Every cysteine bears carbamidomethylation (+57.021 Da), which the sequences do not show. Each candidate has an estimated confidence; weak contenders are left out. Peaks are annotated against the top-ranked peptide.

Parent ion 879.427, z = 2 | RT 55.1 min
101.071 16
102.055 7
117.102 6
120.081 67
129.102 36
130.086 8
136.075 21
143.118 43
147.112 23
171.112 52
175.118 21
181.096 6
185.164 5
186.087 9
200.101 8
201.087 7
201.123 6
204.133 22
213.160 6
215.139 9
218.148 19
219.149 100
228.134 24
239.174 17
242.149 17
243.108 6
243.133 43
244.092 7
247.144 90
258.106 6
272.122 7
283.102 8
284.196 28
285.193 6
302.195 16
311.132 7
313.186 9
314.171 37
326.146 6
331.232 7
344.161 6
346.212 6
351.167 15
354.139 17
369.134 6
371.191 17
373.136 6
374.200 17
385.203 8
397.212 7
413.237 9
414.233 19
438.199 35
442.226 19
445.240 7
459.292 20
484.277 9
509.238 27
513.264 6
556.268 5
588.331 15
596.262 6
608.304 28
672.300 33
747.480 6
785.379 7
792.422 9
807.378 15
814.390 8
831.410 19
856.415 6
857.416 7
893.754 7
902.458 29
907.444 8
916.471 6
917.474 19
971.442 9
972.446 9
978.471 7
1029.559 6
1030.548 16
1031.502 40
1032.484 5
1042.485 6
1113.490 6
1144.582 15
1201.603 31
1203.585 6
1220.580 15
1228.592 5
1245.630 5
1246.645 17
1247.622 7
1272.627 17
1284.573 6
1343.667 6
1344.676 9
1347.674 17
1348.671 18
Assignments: 219.149 a2, 247.144 b2, 120.081 imm(F), 129.102 y1-H2O, 438.199 y4, 672.300 y6, 608.304 y6-CH4SO, 509.238 y5, 147.112 y1, 204.133 y2, 136.075 imm(Y), 371.191 internal ADAI, 374.200 y4-CH4SO, 101.071 imm(Q), 1220.580 y13-CH4SO, 351.167 y3, 972.446 y9 isotope, 971.442 y9, 792.422 y8-CH4SO, 130.086 y1-NH3, 907.444 y9-CH4SO, 445.240 y5-CH4SO, 785.379 y7, 1042.485 y10, 856.415 y8, 346.212 b3, 1284.573 y13, 243.108 internal GNA, 258.106 internal AAD
Peptide: FVVQGNAADAIYASM[Oxidation]GK 99%
Monoisotopic mass: 1756.8454 Da
Matched intensity: 41%
Protein: Mitochondrial phosphate carrier protein (PTTT1_LOCUS47326, A0A8J9SF90)
Residues: 137-153
Protein's organism: Phaeodactylum tricornutum
Likely co-fragmented peptide: AVIEAAGLEANEEQLAK [z=2] - 171.112 b2, 218.148 y2, 284.196 b3, 331.232 y3, 413.237 b4, 459.292 y4, 484.277 b5, 588.331 y5, 902.458 y8, 1031.502 y9, 1144.582 y10, 1201.603 y11, 1343.667 y13

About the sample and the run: Sample organism: Phaeodactylum tricornutum. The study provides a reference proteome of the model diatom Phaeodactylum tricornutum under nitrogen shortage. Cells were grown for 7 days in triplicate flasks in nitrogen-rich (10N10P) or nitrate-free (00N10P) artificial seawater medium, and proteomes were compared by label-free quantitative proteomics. Sample details: strain: Pt1 CCMP2561; material: cells; time: 7 days. Protein digestion was performed with trypsin. Recorded with HCD fragmentation (instrument: Q Exactive HF).